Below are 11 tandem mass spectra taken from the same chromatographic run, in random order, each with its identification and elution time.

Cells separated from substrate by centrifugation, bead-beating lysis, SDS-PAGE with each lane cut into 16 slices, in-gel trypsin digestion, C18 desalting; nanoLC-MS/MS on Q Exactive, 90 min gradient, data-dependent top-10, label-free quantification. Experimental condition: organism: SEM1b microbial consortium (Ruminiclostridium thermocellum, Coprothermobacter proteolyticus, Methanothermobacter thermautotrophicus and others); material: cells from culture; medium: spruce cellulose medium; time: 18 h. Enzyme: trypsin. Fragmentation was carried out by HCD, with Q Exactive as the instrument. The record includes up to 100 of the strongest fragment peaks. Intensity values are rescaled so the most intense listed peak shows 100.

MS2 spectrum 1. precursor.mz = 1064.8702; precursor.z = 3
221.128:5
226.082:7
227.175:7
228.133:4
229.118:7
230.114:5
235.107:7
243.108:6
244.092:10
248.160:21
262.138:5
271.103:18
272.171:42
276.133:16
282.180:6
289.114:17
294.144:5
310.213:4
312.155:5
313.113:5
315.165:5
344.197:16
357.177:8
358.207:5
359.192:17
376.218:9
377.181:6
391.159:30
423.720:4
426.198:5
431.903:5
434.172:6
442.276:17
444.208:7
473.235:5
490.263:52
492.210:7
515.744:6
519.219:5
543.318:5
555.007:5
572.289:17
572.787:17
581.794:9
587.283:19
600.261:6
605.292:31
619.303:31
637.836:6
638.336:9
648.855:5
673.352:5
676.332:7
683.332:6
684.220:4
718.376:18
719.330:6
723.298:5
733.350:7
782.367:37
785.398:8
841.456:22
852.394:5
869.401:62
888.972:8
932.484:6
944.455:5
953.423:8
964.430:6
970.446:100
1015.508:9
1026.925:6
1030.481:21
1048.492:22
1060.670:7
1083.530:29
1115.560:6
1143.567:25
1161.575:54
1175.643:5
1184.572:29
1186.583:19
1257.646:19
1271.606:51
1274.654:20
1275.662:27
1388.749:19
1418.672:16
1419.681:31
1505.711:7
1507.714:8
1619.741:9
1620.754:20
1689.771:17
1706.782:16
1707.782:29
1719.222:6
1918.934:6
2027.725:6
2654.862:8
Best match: ITFQDIQDSLILVSNSFSTITSYENQTK - confident, 99%
What each peak is: y2 248.160, y3 376.218, y5 619.303, y6 782.367, y7 869.401, y8 970.446, y9 1083.530, y10 1184.572, y11 1271.606, y12 1418.672, y13 1505.711, y14 1619.741, y15 1706.782, y17 1918.934, b4 490.263, b5 605.292, b6 718.376, b9 1048.492, b10 1161.575, b11 1274.654, y3-H2O 358.207, y3-NH3 359.192, y7-H2O++ 426.198, y8-NH3 953.423, y15-NH3 1689.771, b3-H2O 344.197, b4-NH3 473.235, b5-H2O 587.283, b9-H2O 1030.481, b10-H2O 1143.567, int(LI) 227.175, int(DI) 229.118, int(QT) 230.114, int(SF) 235.107, int(NQ) 243.108, int(QD) 244.092, int(SNS-H2O) 271.103, int(FQ) 276.133, int(SNS) 289.114, int(QDI) 357.177, int(TFQ) 377.181, int(FQD) 391.159, int(IQDS) 444.208, int(TFQD) 492.210, b11 M+1 1275.662, y15 M+1 1707.782
tR = 76.4 min

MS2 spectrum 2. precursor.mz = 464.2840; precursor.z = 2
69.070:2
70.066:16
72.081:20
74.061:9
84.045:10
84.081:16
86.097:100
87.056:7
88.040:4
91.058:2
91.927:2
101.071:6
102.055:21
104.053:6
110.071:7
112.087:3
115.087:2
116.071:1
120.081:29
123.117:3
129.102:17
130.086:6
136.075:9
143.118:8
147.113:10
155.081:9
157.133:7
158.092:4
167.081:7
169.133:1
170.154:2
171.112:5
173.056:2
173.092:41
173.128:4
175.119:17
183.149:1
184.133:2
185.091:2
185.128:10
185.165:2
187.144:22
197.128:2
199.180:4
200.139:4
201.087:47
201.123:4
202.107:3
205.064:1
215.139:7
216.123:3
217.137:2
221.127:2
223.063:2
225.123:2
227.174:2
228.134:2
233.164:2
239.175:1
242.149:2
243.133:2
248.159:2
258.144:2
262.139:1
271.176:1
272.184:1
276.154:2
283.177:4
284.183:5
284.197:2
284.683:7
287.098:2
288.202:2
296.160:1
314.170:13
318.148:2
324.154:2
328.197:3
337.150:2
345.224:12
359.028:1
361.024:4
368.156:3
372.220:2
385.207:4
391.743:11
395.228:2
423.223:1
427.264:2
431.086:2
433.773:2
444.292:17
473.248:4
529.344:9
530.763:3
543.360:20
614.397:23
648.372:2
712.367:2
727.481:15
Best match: AELAVVGLR - confident, 99%
What each peak is: y1 175.119, y2 288.202, y3 345.224, y4 444.292, y5 543.360, y5++ 272.184, y6 614.397, y7 727.481, b2 201.087, b3 314.170, b4 385.207, y1-NH3 158.092, y2-NH3 271.176, y3-NH3 328.197, y4-NH3 427.264, b3-H2O 296.160, a2 173.092, int(AV-CO) 143.118, int(LA-CO) 157.133, int(AV) 171.112, int(LA) 185.128, int(EL-CO) 215.139, int(EL-H2O) 225.123, int(EL) 243.133, int(LAV) 284.197, V immonium 72.081, E-H2O immonium 84.045, L/I immonium 86.097, E immonium 102.055, R-NH3 immonium 112.087
tR = 20.1 min

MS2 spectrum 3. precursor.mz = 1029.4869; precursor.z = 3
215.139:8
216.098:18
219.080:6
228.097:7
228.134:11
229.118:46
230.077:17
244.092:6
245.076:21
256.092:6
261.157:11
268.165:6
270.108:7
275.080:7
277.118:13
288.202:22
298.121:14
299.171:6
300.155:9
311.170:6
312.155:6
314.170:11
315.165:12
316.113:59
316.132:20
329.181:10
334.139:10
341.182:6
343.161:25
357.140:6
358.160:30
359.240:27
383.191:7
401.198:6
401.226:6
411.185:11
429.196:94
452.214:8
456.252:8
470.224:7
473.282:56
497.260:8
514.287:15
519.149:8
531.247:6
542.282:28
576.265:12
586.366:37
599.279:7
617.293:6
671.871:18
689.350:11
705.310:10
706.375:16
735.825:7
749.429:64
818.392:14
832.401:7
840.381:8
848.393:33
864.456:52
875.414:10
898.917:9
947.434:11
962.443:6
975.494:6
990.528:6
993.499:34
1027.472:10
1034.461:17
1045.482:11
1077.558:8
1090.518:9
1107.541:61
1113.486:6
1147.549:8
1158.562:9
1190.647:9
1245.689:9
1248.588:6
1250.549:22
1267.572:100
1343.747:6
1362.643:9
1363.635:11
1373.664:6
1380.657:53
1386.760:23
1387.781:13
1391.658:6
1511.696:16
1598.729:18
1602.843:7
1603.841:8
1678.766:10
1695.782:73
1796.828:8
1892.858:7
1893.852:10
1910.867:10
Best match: LDEAIFEGSTINTPSMLC(+57.02)NEDYLNALR - confident, 99%
What each peak is: y2 288.202, y3 359.240, y4 473.282, y5 586.366, y6 749.429, y7 864.456, y8 993.499, y9 1107.541, y10 1267.572, y11 1380.657, y12 1511.696, y13 1598.729, y14 1695.782, y14++ 848.393, y15 1796.828, y15++ 898.917, y16 1910.867, b2 229.118, b3 358.160, b4 429.196, b5 542.282, b6 689.350, b7 818.392, b8 875.414, b9 962.443, b13 1391.658, y4-NH3 456.252, y8-H2O 975.494, y9-NH3 1090.518, y10-NH3 1250.549, y11-H2O 1362.643, y11-NH3 1363.635, y14-NH3 1678.766, y16-H2O 1892.858, y16-NH3 1893.852, y16-NH3++ 947.434, b4-H2O 411.185, b10-H2O 1045.482, b11-H2O 1158.562, b13-H2O 1373.664, a5 514.287, int(TI) 215.139, int(NT) 216.098, int(SM) 219.080, int(IN) 228.134, int(NE) 244.092, int(DE) 245.076, int(IF) 261.157, int(C(+57.02)N) 275.080, int(FE) 277.118, int(PSM-H2O) 298.121, int(LNA) 299.171, int(TIN-H2O) 311.170, int(EAI) 314.170, int(DEA) 316.113, int(PSM) 316.132, int(TIN) 329.181, int(FEG) 334.139, int(C(+57.02)NED) 519.149
tR = 51.5 min

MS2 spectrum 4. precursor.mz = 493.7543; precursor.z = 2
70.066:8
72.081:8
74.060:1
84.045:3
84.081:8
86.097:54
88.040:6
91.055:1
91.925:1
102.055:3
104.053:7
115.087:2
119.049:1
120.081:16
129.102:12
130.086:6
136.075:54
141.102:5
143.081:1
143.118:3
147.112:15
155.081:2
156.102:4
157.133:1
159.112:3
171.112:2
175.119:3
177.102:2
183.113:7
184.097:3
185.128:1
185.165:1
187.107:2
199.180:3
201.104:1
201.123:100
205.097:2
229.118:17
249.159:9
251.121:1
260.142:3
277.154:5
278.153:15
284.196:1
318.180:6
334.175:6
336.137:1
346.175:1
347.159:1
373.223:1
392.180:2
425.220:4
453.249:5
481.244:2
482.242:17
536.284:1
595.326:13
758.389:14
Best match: DLYLGFMK - confident, 99%
What each peak is: y1 147.112, y2 278.153, y3 425.220, y4 482.242, y5 595.326, y6 758.389, b2 229.118, b3 392.180, y1-H2O 129.102, y1-NH3 130.086, y2-H2O 260.142, a1 88.040, a2 201.123, int(LG-CO) 143.118, int(LG) 171.112, int(GF-CO) 177.102, int(GF) 205.097, int(LY-CO) 249.159, int(LY) 277.154, int(LGF) 318.180, int(YLG) 334.175, int(GFM) 336.137, int(YLGF) 481.244, K-NH3 immonium 84.081, L/I immonium 86.097, M immonium 104.053, F immonium 120.081, Y immonium 136.075
tR = 36.1 min

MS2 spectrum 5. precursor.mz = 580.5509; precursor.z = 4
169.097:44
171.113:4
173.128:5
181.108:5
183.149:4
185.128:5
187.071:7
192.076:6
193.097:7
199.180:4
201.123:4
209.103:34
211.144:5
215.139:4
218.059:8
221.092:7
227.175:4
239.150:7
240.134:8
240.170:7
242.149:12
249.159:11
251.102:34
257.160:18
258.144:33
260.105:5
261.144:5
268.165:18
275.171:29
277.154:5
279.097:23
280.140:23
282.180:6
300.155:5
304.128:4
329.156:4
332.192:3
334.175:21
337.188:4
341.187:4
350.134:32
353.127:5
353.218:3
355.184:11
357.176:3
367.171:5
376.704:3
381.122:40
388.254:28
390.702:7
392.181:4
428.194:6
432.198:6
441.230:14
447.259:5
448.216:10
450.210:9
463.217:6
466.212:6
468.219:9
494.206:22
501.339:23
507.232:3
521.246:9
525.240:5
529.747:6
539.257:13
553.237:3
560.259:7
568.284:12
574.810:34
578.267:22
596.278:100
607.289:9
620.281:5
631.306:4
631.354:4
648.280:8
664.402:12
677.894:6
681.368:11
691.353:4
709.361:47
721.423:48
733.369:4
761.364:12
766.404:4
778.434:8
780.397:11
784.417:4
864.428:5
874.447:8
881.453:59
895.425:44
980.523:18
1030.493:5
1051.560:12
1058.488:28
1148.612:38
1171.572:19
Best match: AHASTAGLADYLPAVC(+57.02)GYLIQK - confident, 99%
What each peak is: y2 275.171, y3 388.254, y4 501.339, y5 664.402, y6 721.423, y7 881.453, y7++ 441.230, y8 980.523, y9 1051.560, y10 1148.612, y10++ 574.810, y11++ 631.354, b2 209.103, b3 280.140, b4 367.171, b5 468.219, b6 539.257, b7 596.278, b8 709.361, b8++ 355.184, b9 780.397, b9++ 390.702, b10 895.425, b10++ 448.216, b11 1058.488, b11++ 529.747, b12 1171.572, y2-H2O 257.160, y2-NH3 258.144, y7-NH3 864.428, b5-H2O 450.210, b6-H2O 521.246, b7-H2O 578.267, b8-H2O 691.353, a2 181.108, a7 568.284, a8 681.368, a11 1030.493, int(PA) 169.097, int(GL) 171.113, int(LP-CO) 183.149, int(LA) 185.128, int(AD) 187.071, int(GY-CO) 193.097, int(LI-CO) 199.180, int(LP) 211.144, int(C(+57.02)G) 218.059, int(GY) 221.092, int(LI) 227.175, int(IQ) 242.149, int(YL-CO) 249.159, int(DY-CO) 251.102, int(VC(+57.02)) 260.105, int(PAV) 268.165, int(YL) 277.154, int(DY) 279.097, int(LPA) 282.180, int(LAD) 300.155, int(GYL) 334.175, int(ADY) 350.134, int(GLAD) 357.176, int(C(+57.02)GY) 381.122, int(DYL) 392.181, int(PAVC(+57.02)) 428.194, int(GYLI) 447.259, int(LADY) 463.217, int(C(+57.02)GYL) 494.206, int(PAVC(+57.02)GY) 648.280
tR = 36.4 min

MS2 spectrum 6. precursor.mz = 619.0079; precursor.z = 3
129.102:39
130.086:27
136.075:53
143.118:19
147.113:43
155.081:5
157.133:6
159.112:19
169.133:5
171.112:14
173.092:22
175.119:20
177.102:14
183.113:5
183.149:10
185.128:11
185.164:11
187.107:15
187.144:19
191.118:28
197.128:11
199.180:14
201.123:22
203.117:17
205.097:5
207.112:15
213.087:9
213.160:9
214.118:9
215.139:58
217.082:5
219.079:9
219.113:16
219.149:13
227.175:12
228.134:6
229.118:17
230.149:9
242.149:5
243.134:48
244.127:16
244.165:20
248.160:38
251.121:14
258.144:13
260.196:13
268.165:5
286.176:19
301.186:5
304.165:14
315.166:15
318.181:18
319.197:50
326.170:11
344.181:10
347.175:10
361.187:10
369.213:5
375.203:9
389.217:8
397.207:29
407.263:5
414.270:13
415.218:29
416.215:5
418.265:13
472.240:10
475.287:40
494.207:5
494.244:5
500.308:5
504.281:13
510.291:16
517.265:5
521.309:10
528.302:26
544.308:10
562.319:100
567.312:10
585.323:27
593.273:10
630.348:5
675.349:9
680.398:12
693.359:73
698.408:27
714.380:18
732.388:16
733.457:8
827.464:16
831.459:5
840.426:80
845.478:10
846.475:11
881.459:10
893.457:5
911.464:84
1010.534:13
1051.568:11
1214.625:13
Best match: LETAIIGFVAFMSGVATK - confident, 99%
What each peak is: y1 147.113, y2 248.160, y3 319.197, y4 418.265, y5 475.287, y6 562.319, y7 693.359, y8 840.426, y9 911.464, y10 1010.534, y12 1214.625, b2 243.134, b3 344.181, b4 415.218, b5 528.302, b7 698.408, b8 845.478, y1-H2O 129.102, y1-NH3 130.086, y2-H2O 230.149, y3-H2O 301.186, y4-NH3++ 201.123, y6-H2O 544.308, y7-H2O 675.349, y9-H2O 893.457, b3-H2O 326.170, b4-H2O 397.207, b5-H2O 510.291, b7-H2O 680.398, b8-H2O 827.464, a2 215.139, a5 500.308, int(IG-CO) 143.118, int(TA-H2O) 155.081, int(AI-CO) 157.133, int(IG) 171.112, int(TA) 173.092, int(GF-CO) 177.102, int(AI) 185.128, int(AF-CO) 191.118, int(II-CO) 199.180, int(GF) 205.097, int(MS) 219.079, int(AF) 219.113, int(II) 227.175, int(GVA) 228.134, int(SGV) 244.127, int(TAI-H2O) 268.165, int(TAI) 286.176, int(GFV) 304.165, int(SGVA) 315.166, int(IGF) 318.181, int(GFVA) 375.203, b8 M+1 846.475
tR = 62.8 min

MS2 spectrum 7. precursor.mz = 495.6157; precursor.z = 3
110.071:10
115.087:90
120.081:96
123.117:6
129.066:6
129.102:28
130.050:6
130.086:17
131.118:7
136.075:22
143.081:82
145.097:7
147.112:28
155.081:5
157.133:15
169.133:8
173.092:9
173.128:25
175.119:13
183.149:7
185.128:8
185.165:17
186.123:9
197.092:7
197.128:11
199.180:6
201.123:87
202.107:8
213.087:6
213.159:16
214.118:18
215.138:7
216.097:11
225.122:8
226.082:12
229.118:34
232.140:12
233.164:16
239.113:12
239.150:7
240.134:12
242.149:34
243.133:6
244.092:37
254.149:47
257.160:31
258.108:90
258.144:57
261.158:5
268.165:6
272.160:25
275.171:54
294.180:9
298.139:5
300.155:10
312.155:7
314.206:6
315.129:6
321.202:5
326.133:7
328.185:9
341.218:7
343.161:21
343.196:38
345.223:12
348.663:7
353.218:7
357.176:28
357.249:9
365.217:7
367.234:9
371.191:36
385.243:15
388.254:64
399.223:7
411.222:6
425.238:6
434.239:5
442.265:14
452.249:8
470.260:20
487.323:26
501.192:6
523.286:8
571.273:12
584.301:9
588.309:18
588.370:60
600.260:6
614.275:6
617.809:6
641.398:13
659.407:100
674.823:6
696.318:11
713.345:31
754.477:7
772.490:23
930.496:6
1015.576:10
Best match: AADIVNELATVIQK - confident, 99%
What each peak is: y1 147.112, y2 275.171, y3 388.254, y4 487.323, y5 588.370, y6 659.407, y7 772.490, y9 1015.576, b2 143.081, b3 258.108, b4 371.191, b5 470.260, b6 584.301, b7 713.345, y1-H2O 129.102, y1-NH3 130.086, y2-H2O 257.160, y2-NH3 258.144, y6-H2O 641.398, y6-H2O++ 321.202, y7-H2O 754.477, y8-H2O++ 442.265, b5-H2O 452.249, b7-NH3 696.318, a2 115.087, a4 343.196, int(AT-CO) 145.097, int(AT-H2O) 155.081, int(LA-CO) 157.133, int(AT) 173.092, int(TV-CO) 173.128, int(LA) 185.128, int(IV-CO) 185.165, int(VN-CO) 186.123, int(TV) 201.123, int(IV) 213.159, int(VN) 214.118, int(EL-CO) 215.138, int(NE-CO) 216.097, int(EL-H2O) 225.122, int(NE-H2O) 226.082, int(DI) 229.118, int(IQ) 242.149, int(EL) 243.133, int(NE) 244.092, int(ATV-H2O) 254.149, int(ATV) 272.160, int(ADI) 300.155, int(TVI) 314.206, int(DIV) 328.185, int(VIQ) 341.218, int(VNE) 343.161, int(NEL) 357.176, int(LATV) 385.243, int(ADIV) 399.223
tR = 40.8 min

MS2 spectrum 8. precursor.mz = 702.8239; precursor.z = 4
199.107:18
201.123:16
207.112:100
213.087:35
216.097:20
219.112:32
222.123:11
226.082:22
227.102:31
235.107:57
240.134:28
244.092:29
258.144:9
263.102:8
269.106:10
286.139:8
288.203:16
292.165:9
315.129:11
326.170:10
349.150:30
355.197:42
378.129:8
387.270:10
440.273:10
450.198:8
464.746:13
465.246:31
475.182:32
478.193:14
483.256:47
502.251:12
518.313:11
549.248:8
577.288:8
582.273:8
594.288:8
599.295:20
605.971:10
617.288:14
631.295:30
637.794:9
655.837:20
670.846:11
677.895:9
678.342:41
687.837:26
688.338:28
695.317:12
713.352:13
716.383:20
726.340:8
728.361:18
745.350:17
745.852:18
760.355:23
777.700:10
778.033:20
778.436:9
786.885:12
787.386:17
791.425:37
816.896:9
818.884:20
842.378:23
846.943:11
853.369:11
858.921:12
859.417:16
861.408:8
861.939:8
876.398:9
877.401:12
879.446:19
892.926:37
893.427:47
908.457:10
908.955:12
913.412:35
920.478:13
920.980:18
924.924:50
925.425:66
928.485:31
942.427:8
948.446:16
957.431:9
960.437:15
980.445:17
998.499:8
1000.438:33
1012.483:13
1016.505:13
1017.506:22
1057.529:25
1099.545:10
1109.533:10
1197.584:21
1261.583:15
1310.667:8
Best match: YANEPEKQPDFDLGM(+15.99)EHLC(+57.02)MVLR - confident, 99%
What each peak is: y2 288.203, y3 387.270, y4 518.313, y5 678.342, y6 791.425, y7 928.485, y7++ 464.746, y8 1057.529, y10 1261.583, y10++ 631.295, y11++ 687.837, y12++ 745.350, y13++ 818.884, y15++ 924.924, y19+++ 777.700, b2 235.107, b3 349.150, b4 478.193, b8 960.437, y10-CH4SO 1197.584, y10-CH4SO++ 599.295, y11-CH4SO 1310.667, y11-CH4SO++ 655.837, y12-CH4SO++ 713.352, y13-CH4SO++ 786.885, y15-CH4SO++ 892.926, y16-NH3++ 980.445, b8-H2O 942.427, a2 207.112, a4 450.198, int(DLG) 286.139, int(ANE) 315.129, int(PEK) 355.197, int(DFD) 378.129, int(PDFD) 475.182, int(PEKQ) 483.256, y11++ M+1 688.338, y12++ M+1 745.852, y19+++ M+1 778.033, y13-CH4SO++ M+1 787.386, y15-CH4SO++ M+1 893.427, y15++ M+1 925.425
tR = 25.4 min

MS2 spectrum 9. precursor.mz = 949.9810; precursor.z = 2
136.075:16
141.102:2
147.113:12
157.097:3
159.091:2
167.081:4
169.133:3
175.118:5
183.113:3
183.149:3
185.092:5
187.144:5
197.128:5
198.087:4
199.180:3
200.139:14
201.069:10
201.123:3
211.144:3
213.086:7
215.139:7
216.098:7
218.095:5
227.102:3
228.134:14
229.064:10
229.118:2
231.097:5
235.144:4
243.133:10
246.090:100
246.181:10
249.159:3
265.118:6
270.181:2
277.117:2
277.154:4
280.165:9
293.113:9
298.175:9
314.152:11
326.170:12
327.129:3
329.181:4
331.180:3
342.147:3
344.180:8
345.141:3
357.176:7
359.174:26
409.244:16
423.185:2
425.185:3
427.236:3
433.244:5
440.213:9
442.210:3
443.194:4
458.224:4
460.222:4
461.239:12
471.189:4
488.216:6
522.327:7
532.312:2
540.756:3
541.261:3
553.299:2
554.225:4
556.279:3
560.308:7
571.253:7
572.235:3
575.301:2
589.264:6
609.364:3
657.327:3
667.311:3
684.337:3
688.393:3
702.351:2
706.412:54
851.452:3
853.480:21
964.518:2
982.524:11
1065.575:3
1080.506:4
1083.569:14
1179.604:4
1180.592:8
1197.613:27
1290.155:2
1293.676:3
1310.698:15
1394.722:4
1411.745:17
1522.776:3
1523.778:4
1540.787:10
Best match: MNIETLNTEFPSLYVK - confident, 99%
What each peak is: y1 147.113, y2 246.181, y3 409.244, y4 522.327, y5 609.364, y6 706.412, y7 853.480, y8 982.524, y9 1083.569, y10 1197.613, y11 1310.698, y12 1411.745, y13 1540.787, b2 246.090, b3 359.174, b4 488.216, b5 589.264, b6 702.351, y8-H2O 964.518, y10-H2O 1179.604, y10-NH3 1180.592, y11-NH3 1293.676, y12-NH3 1394.722, y13-H2O 1522.776, b2-NH3 229.064, b3-NH3 342.147, b4-NH3 471.189, b5-H2O 571.253, b5-NH3 572.235, b6-H2O 684.337, a2 218.095, a3 331.180, a4 460.222, int(PS-CO) 157.097, int(PS-H2O) 167.081, int(SL-H2O) 183.113, int(PS) 185.092, int(TL-CO) 187.144, int(TL-H2O) 197.128, int(NT-H2O) 198.087, int(NI-CO) 200.139, int(SL) 201.123, int(ET-H2O) 213.086, int(TL) 215.139, int(NT) 216.098, int(NI) 228.134, int(ET) 231.097, int(IE) 243.133, int(LY-CO) 249.159, int(EF) 277.117, int(LY) 277.154, int(PSL-H2O) 280.165, int(PSL) 298.175, int(IET-H2O) 326.170, int(NTE-H2O) 327.129, int(TLN) 329.181, int(IET) 344.180, int(NTE) 345.141, int(NIE) 357.176, int(NIET) 458.224, int(PSLY) 461.239, int(PSLYV) 560.308, Y immonium 136.075, y13-H2O M+1 1523.778
tR = 40.0 min

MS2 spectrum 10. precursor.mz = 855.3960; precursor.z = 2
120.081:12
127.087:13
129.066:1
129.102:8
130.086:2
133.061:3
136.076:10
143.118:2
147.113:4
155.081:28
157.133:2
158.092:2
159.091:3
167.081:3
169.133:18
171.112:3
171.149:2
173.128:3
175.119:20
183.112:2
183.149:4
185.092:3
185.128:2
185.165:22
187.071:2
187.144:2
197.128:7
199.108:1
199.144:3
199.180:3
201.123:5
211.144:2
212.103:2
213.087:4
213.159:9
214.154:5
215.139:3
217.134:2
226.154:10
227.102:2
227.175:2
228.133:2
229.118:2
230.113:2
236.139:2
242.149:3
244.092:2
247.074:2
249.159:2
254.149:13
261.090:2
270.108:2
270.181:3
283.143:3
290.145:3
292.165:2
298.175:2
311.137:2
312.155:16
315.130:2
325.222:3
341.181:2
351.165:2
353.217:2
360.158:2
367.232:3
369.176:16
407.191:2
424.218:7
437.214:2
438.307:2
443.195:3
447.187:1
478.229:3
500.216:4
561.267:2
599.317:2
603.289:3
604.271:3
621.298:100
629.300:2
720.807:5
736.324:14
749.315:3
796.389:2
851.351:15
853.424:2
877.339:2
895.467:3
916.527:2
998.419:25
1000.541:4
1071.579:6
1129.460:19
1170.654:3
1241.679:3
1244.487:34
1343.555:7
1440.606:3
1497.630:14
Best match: LVGPVDMFDDPSFDR - confident, 99%
What each peak is: y1 175.119, y2 290.145, y3 437.214, y5 621.298, y6 736.324, y7 851.351, y8 998.419, y9 1129.460, y10 1244.487, y11 1343.555, y12 1440.606, y12++ 720.807, y13 1497.630, y13++ 749.315, b2 213.159, b3 270.181, b4 367.232, y1-NH3 158.092, y5-H2O 603.289, y5-NH3 604.271, a2 185.165, int(GP-CO) 127.087, int(GP) 155.081, int(PS-H2O) 167.081, int(PV-CO) 169.133, int(PS) 185.092, int(PV) 197.128, int(DP) 213.087, int(DM) 247.074, int(VGP) 254.149, int(PVD) 312.155, int(VGPV) 353.217, int(GPVD) 369.176, int(PVDM) 443.195, int(DPSF) 447.187, F immonium 120.081
tR = 40.9 min

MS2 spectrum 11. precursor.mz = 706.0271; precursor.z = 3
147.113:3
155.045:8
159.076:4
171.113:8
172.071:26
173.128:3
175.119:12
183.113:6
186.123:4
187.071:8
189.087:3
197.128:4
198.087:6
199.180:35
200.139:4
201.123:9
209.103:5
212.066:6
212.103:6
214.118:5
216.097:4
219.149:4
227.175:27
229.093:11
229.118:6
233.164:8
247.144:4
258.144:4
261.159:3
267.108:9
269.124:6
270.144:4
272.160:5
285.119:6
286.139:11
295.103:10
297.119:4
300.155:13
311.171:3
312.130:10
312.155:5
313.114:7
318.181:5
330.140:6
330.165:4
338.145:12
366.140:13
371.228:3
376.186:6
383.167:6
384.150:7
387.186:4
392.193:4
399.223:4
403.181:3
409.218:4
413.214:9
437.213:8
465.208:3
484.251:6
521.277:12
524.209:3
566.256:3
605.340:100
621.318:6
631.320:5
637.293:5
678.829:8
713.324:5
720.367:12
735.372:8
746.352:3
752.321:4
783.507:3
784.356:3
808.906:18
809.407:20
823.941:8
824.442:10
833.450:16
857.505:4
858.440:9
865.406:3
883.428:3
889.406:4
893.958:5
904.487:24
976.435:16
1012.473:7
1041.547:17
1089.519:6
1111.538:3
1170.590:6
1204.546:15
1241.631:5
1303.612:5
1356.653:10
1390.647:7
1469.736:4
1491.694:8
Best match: NGGTAVFIDAEHALDPVYAR - fairly confident, 90%
What each peak is: y1 175.119, y3 409.218, y5 605.340, y6 720.367, y7 833.450, y8 904.487, y9 1041.547, y9++ 521.277, y10 1170.590, y11 1241.631, y11++ 621.318, y12 1356.653, y12++ 678.829, y13 1469.736, y13++ 735.372, y14++ 808.906, y15++ 858.440, y16++ 893.958, b2 172.071, b3 229.093, b4 330.140, y3-NH3 392.193, b2-NH3 155.045, b3-NH3 212.066, b4-H2O 312.130, b4-NH3 313.114, b5-H2O 383.167, b5-NH3 384.150, int(GT) 159.076, int(AV) 171.113, int(DA) 187.071, int(PV) 197.128, int(GGT-H2O) 198.087, int(ID-CO) 201.123, int(HA) 209.103, int(GGT) 216.097, int(VF-CO) 219.149, int(ID) 229.118, int(FI-CO) 233.164, int(VF) 247.144, int(FI) 261.159, int(EH) 267.108, int(TAV) 272.160, int(IDA) 300.155, int(DPV) 312.155, int(AVF) 318.181, int(AEH) 338.145, int(FID) 376.186, int(HALD) 437.213, y14++ M+1 809.407
tR = 33.1 min